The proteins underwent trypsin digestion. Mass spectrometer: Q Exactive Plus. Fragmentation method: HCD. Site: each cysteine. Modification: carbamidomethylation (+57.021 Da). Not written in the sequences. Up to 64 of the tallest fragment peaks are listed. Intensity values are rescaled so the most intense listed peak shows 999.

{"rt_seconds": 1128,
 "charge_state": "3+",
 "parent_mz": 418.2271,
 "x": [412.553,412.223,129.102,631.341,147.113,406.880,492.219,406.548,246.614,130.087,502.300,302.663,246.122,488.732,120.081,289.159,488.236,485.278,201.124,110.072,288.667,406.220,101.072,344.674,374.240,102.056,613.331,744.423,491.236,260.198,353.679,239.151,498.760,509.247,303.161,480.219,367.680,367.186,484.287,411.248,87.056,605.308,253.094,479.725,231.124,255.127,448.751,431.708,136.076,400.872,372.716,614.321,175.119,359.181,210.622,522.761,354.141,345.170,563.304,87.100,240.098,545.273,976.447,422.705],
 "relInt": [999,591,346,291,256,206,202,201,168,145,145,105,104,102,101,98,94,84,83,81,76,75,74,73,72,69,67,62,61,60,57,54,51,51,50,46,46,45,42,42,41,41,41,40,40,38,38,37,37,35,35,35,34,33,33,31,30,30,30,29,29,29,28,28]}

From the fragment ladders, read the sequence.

With m/z 418.2271 and charge 3+, the precursor has a neutral mass of 1251.659 Da.

y ions read from the C-terminal end; the starting point is water plus a proton (19.018):
y1 147.113: +128.095 = K
y2 260.198: +113.085 = L/I
y3 374.240: +114.042 = N
y4 502.300: +128.060 = Q
y5 631.341: +129.041 = E
y6 744.423: +113.082 = L/I
From the last y ion up to MH+: 508.24 = residues not identified by this step

What the steps support is [508.24 Da]LEQNLK; they leave the rest open. I and L are not distinguished.

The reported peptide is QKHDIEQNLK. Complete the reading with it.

508.24 Da is QKHD, whose residues add up to 508.239.
The whole peptide comes to 1251.657 Da, against 1251.659 measured.

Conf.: 0.99
Marked peaks: {"imm N": 87.056, "a1": 101.072, "imm E": 102.056, "imm H": 110.072, "y1-H2O": 129.102, "y1-NH3": 130.087, "y1": 147.113, "b2-H2O": 239.151, "b4-H2O++": 246.122, "b4-NH3++": 246.614, "int(HD)": 253.094, "b4++": 255.127, "y2": 260.198, "b5-H2O++": 302.663, "b6-H2O++": 367.186, "b6-NH3++": 367.680, "y6++": 372.716, "y3": 374.240, "parent-H2O+++": 412.223, "parent-NH3+++": 412.553, "b7-NH3++": 431.708, "y4-H2O": 484.287, "b8-H2O++": 488.236, "b8-NH3++": 488.732, "b4-H2O": 491.236, "b4-NH3": 492.219, "y8++": 498.760, "y4": 502.300, "b4": 509.247, "b9-NH3++": 545.273, "b5-NH3": 605.308, "y5-H2O": 613.331, "y5": 631.341, "y6": 744.423, "b8-NH3": 976.447}